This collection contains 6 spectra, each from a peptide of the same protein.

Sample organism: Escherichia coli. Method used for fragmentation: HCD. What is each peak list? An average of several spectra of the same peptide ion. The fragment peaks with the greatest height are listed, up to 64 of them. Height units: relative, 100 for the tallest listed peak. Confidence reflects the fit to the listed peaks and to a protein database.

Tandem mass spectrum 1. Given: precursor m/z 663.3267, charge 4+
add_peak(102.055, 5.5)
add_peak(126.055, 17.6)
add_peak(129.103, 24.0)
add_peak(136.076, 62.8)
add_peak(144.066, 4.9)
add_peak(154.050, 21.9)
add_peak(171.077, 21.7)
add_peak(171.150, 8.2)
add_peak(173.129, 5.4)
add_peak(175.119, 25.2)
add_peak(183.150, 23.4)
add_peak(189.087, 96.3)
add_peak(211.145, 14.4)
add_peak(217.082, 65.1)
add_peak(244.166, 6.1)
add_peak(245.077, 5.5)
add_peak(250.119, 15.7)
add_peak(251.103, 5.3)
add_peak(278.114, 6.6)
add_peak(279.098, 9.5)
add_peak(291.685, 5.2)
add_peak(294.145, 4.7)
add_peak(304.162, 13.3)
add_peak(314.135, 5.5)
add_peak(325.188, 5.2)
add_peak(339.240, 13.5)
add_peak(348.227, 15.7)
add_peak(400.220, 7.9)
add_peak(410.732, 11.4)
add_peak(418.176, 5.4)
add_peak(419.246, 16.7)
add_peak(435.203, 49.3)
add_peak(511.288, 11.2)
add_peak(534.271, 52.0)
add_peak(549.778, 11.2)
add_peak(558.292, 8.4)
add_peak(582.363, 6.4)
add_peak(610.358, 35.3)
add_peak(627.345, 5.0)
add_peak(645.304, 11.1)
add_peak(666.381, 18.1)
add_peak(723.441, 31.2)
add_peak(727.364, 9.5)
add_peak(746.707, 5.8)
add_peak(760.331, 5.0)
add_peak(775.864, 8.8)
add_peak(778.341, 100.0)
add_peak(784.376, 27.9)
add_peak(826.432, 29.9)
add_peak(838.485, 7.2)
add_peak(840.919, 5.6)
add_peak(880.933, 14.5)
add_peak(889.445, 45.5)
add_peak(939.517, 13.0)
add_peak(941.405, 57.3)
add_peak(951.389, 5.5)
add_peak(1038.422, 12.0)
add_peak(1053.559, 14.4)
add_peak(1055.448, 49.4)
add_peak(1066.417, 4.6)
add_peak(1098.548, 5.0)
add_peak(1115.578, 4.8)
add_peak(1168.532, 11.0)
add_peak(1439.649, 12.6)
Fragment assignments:
175.119	y1 +R
304.162	y2 +E
435.203	y3 +M
534.271	y4 +V
778.341	y6 +DE
941.405	y7 +Y
1055.448	y8 +N
1168.532	y9 +L
1439.649	y12 +GDV
784.376	y13++ +K
840.919	y14++ +I
889.445	y15++ +P
418.176	y3-NH3
645.304	y5-H2O
760.331	y6-H2O
1038.422	y8-NH3
775.864	y13-NH3++
880.933	y15-NH3++
183.150	internal PI-CO
189.087	internal SE-CO
211.145	internal PI
217.082	internal SE
245.077	internal DE
250.119	internal NY-CO
251.103	internal YD-CO
278.114	internal NY
279.098	internal YD
314.135	internal SEP
339.240	internal PIK
400.220	internal KGDV
511.288	internal PIKGD
610.358	internal PIKGDV
102.055	imm. E
136.076	imm. Y
Leading candidate: M(+15.99)QVGPKSEPIKGDVLNYDEVMER [99%]

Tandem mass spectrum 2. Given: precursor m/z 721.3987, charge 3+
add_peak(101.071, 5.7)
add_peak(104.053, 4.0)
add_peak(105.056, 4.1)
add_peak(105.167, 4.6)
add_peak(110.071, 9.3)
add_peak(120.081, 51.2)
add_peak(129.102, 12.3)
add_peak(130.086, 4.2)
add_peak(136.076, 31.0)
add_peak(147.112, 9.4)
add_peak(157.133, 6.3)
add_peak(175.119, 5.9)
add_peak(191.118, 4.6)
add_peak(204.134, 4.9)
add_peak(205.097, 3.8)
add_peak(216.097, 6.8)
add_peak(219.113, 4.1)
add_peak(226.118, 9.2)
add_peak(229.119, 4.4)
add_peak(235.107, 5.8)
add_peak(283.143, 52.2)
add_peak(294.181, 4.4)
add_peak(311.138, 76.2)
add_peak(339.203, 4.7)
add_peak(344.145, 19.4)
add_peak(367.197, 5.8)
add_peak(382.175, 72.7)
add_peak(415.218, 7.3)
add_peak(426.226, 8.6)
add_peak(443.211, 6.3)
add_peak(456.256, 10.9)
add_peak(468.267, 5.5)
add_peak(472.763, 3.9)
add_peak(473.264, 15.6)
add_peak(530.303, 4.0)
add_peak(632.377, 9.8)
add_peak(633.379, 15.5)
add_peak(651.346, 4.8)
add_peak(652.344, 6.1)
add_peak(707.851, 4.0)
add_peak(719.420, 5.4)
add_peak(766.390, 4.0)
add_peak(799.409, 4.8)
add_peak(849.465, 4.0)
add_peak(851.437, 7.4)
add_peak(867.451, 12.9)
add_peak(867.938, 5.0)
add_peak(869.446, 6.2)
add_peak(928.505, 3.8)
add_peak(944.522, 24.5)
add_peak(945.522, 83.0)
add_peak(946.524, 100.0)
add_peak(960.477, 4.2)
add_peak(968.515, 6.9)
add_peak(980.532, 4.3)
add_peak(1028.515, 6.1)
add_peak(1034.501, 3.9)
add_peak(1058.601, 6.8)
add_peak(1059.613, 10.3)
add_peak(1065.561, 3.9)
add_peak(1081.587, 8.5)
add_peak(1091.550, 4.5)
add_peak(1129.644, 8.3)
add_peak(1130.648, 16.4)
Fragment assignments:
147.112	y1 +K
204.134	y2 +G
367.197	y3 +Y
766.390	y7
867.451	y8 +T
980.532	y9 +I
456.256	b4
869.446	b8
968.515	b9 +V
1081.587	b10 +L
129.102	y1-H2O
130.086	y1-NH3
851.437	b8-H2O
426.226	b8-H2O++
101.071	imm. Q
136.076	imm. Y
Leading candidate: RDAIPTQSVLTITSNVVYGK [99%]

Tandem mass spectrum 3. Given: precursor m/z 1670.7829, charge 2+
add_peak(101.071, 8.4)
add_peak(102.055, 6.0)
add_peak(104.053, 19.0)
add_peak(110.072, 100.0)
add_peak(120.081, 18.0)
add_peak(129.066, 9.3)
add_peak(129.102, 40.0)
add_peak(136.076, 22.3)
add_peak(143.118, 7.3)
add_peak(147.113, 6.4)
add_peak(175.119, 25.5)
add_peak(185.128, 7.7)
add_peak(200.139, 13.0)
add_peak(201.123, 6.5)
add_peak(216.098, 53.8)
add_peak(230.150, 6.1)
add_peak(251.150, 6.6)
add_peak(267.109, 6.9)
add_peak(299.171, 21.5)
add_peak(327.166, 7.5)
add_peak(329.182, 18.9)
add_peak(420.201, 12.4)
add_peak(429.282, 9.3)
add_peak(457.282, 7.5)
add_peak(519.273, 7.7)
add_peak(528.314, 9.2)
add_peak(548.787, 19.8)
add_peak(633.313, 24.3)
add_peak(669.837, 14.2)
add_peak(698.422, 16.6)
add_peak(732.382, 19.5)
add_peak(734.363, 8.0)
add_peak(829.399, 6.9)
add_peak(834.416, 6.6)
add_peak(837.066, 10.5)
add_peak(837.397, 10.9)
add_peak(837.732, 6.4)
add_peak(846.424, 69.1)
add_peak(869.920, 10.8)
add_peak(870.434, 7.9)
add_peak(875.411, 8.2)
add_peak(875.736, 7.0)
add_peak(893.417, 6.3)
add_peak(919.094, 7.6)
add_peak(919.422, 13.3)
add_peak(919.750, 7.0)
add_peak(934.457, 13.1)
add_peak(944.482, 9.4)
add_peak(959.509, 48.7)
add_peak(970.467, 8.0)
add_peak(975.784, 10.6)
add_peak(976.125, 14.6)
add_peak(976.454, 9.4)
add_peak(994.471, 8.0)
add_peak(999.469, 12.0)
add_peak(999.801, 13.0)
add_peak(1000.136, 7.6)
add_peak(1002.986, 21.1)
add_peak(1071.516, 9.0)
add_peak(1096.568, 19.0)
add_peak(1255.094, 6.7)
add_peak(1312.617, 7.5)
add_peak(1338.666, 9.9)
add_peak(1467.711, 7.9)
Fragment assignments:
175.119	y1 +R
420.201	y3 +MN
519.273	y4 +V
633.313	y5 +N
732.382	y6 +V
846.424	y7 +N
959.509	y8 +L
1096.568	y9 +H
1338.666	y12 +GGQ
1467.711	y13 +E
834.416	y15++ +SI
934.457	y17++ +EA
1002.986	y18++ +H
1071.516	y19++ +H
1255.094	y22++ +GYF
1312.617	y23++ +D
216.098	b2 +TN
329.182	b3 +L
829.399	y7-NH3
994.471	y18-NH3++
129.066	internal AG
185.128	internal LA
201.123	internal SI
251.150	internal HL
267.109	internal HE
299.171	internal NLA
101.071	imm. Q
102.055	imm. E
104.053	imm. M
110.072	imm. H
120.081	imm. F
136.076	imm. Y
Leading candidate: TNLAGLM(+15.99)DGYFHHEASIEGGQHLNVNVMNR [99%]

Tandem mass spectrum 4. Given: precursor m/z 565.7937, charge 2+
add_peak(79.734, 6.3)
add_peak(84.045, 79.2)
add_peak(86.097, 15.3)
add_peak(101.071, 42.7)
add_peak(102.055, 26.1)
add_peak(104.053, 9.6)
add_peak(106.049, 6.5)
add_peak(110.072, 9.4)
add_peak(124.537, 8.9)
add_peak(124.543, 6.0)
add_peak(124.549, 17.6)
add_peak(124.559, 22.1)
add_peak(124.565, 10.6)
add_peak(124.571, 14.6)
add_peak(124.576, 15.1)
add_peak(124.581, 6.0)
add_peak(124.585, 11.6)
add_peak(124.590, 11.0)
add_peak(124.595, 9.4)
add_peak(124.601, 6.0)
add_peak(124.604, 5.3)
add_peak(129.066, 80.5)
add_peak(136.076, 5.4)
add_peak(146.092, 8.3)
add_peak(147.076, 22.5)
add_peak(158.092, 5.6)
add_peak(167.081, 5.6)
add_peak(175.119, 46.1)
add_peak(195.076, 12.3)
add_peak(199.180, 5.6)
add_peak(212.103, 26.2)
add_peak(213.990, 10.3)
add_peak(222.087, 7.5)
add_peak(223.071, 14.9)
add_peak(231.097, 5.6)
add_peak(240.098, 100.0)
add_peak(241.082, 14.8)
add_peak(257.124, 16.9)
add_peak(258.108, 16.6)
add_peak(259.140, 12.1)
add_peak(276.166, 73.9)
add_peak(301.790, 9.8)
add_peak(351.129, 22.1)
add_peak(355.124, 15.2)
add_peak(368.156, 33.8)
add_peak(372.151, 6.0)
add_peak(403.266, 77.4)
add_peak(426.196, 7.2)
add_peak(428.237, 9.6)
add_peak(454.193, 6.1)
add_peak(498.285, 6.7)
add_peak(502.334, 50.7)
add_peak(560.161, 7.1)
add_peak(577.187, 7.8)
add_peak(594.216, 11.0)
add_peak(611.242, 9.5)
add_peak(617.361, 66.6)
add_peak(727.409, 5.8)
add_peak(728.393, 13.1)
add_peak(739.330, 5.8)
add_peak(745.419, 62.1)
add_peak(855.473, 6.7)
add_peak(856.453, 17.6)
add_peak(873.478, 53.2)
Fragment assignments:
175.119	y1 +R
276.166	y2 +T
403.266	y3 +I(+14.02)
502.334	y4 +V
617.361	y5 +D
745.419	y6 +Q
873.478	y7 +Q
258.108	b2 +EQ
158.092	y1-NH3
259.140	y2-NH3
727.409	y6-H2O
728.393	y6-NH3
855.473	y7-H2O
856.453	y7-NH3
428.237	y7-H2O++
240.098	b2-H2O
241.082	b2-NH3
368.156	b3-H2O
611.242	b5-H2O
102.055	a1
257.124	internal QQ
372.151	internal QQD
84.045	imm. E-H2O
86.097	imm. L/I
101.071	imm. Q
Leading candidate: EQQQDVI(+14.02)TR [99%]

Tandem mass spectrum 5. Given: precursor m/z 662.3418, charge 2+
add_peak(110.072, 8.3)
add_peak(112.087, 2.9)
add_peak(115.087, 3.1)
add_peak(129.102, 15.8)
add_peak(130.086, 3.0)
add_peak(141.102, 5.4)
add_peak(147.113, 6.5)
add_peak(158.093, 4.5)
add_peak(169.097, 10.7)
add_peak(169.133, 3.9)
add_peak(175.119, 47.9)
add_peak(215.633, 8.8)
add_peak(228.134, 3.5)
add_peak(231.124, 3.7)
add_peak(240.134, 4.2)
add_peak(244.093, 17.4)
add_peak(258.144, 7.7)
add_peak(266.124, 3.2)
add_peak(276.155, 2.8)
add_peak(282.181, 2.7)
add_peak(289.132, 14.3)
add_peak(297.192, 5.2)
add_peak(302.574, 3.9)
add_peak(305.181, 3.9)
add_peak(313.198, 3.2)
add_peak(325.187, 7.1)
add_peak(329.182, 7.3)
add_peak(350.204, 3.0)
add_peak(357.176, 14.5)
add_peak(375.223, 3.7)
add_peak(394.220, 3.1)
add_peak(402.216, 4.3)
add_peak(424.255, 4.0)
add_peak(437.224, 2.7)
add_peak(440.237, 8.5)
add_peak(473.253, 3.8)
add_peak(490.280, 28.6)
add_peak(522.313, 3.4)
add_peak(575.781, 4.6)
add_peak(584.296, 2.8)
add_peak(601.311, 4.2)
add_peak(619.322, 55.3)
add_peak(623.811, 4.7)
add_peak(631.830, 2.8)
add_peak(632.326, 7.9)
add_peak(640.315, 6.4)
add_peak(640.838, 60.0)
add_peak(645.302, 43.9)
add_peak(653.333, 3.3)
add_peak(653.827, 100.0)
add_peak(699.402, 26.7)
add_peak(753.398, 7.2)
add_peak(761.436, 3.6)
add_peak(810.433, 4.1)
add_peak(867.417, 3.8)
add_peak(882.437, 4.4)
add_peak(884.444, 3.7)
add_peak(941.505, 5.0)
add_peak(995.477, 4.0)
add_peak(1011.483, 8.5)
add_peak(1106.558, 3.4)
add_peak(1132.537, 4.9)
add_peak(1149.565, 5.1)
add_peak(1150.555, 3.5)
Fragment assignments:
175.119	y1 +R
440.237	y3 +QH
640.315	y5 +AE
753.398	y6 +I
882.437	y7 +E
1011.483	y8 +E
313.198	b2 +LR(+43.01)
884.444	b7
1149.565	b9 +QH
158.093	y1-NH3
867.417	b7-NH3
995.477	b8-NH3
1132.537	b9-NH3
653.333	p-H2O++
653.827	p-NH3++
110.072	imm. H
112.087	imm. R-NH3
1150.555	b9 isotope
Leading candidate: LR(+43.01)EEIAEQHR [99%]

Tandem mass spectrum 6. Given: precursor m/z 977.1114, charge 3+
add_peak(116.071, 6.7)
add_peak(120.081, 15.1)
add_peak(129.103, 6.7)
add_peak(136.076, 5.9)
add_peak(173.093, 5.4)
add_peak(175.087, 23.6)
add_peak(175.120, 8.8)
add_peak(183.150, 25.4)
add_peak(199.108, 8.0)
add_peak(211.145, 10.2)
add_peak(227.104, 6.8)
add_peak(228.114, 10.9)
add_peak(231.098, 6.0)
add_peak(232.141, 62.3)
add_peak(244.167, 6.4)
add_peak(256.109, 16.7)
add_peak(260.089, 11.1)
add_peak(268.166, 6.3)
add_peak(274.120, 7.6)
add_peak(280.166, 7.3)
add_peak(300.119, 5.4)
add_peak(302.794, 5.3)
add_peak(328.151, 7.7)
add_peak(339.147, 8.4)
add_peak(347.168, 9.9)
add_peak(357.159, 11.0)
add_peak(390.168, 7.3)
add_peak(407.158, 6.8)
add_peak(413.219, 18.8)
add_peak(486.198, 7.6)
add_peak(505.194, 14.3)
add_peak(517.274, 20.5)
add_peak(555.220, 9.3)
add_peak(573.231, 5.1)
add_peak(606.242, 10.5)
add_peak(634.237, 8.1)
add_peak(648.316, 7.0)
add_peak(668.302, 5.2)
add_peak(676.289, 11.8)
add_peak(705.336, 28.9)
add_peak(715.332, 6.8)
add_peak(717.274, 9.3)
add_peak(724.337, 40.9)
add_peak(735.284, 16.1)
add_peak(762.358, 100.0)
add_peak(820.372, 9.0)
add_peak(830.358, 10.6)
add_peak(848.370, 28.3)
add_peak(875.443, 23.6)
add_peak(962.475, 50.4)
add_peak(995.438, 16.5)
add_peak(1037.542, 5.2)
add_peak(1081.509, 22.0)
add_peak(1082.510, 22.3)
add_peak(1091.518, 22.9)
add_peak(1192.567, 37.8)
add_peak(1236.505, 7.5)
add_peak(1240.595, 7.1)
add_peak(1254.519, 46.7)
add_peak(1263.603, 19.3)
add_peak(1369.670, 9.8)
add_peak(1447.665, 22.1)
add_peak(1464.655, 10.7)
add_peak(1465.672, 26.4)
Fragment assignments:
175.120	y1 +R
232.141	y2 +G
347.168	y3 +D
517.274	y5 +GL
648.316	y6 +M
705.336	y7 +G
762.358	y8 +G
875.443	y9 +I
962.475	y10 +S
1091.518	y11 +E
1192.567	y12 +T
1263.603	y13 +A
1465.672	y14 +W(+15.99)
199.108	b2 +TP
328.151	b3 +E
606.242	b5 +YD
735.284	b6 +E
848.370	b7 +L
995.438	b8 +F
1254.519	b11 +SGD
1464.655	b13 +PI
1447.665	y14-H2O
724.337	y14-H2O++
717.274	b6-H2O
830.358	b7-H2O
1236.505	b11-H2O
820.372	a7
173.093	internal AT
183.150	internal PI-CO
211.145	internal PI
227.104	internal PE
231.098	internal TE
260.089	internal SGD
274.120	internal W(+15.99)A
390.168	internal PEY
407.158	internal FSGD
413.219	internal PIW(+15.99)
505.194	internal PEYD
634.237	internal PEYDE
120.081	imm. F
136.076	imm. Y
Leading candidate: TPEYDELFSGDPIW(+15.99)ATESIGGMGLDGR [99%]

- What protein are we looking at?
  Formate acetyltransferase 1 (pflB, P09373).

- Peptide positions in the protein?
  LREEIAEQHR (220-229), TPEYDELFSGDPIWATESIGGMGLDGR (321-347), MQVGPKSEPIKGDVLNYDEVMER (457-479), RDAIPTQSVLTITSNVVYGK (596-615), TNLAGLMDGYFHHEASIEGGQHLNVNVMNR (684-713), EQQQDVITR (746-754).

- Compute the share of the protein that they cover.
  Coverage by residue: 119 of 760 (16%).